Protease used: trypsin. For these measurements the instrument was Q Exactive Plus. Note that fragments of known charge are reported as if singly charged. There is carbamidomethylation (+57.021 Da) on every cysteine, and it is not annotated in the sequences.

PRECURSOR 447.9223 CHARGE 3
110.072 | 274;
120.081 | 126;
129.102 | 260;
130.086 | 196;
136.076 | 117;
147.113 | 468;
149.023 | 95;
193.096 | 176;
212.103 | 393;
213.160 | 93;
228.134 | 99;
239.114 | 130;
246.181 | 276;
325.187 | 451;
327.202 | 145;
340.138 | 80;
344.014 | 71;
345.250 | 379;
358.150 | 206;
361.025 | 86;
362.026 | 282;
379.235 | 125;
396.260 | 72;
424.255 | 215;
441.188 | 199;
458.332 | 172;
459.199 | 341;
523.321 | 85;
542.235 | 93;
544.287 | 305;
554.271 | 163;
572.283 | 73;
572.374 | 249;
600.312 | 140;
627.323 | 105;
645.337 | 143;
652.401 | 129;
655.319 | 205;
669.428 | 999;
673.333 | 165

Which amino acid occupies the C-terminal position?
Lysine (K).

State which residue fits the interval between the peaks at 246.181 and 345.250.
A gap of 99.069 fits valine (V), residue mass 99.068.

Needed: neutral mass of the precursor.
The m/z less the proton mass (1.00728), all multiplied by 3, is 1340.745 Da.

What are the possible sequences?
GYHTITPNIVVK (confidence 99%)

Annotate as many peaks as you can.
147.11 [y1], 246.18 [y2], 345.25 [y3], 458.33 [y4], 572.37 [y5], 669.43 [y6], 358.15 [b3], 459.20 [b4], 572.28 [b5], 673.33 [b6], 129.10 [y1-H2O], 130.09 [y1-NH3], 652.40 [y6-NH3], 340.14 [b3-H2O], 441.19 [b4-H2O], 554.27 [b5-H2O], 655.32 [b6-H2O], 193.10 [a2], 544.29 [a5], 645.34 [a6], 212.10 [int PN], 213.16 [int IV], 228.13 [int NI], 239.11 [int HT], 325.19 [int PNI], 327.20 [int NIV], 424.26 [int PNIV], 523.32 [int PNIVV], 110.07 [Imm-H], 136.08 [Imm-Y]

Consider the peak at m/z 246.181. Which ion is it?
For m/z 246.181, the assignment is y2: the last 2 residues (VK), charge 1+.

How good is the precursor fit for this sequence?
We calculate m/z 447.9224, so the error is -0.1 ppm.

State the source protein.
Putative glyoxalase/bleomycin resistance protein/dioxygenase (NVIE_025150, A0A060HJQ9), residues 13 to 24.

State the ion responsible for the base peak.
Assignment for m/z 669.428: y6, i.e. the last 6 residues (PNIVVK), charge 1+.